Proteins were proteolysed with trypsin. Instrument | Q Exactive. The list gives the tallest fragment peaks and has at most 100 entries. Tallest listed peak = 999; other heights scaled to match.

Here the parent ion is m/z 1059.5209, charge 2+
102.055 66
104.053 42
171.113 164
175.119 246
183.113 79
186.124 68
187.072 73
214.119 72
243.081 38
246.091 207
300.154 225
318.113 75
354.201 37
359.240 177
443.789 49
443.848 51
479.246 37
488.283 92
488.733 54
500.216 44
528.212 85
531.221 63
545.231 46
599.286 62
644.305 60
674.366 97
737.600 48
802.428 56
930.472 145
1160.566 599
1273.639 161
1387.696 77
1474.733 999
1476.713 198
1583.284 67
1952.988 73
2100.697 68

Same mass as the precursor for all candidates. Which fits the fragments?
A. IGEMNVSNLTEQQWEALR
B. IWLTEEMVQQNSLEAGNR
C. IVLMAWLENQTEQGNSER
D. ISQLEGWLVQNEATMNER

Option A.

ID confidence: confident
Explained peaks: immonium E at 102.055, immonium M at 104.053, b2 at 171.113, y1 at 175.119, NV-CO internal at 186.124, GE internal at 187.072, NV internal at 214.119, MN internal at 246.091, b3 at 300.154, GEM internal at 318.113, y3 at 359.240, y4 at 488.283, b5-NH3 at 528.212, b5 at 545.231, b6 at 644.305, y5 at 674.366, y6 at 802.428, y7 at 930.472, y9 at 1160.566, y10 at 1273.639, y11 at 1387.696, y12 at 1474.733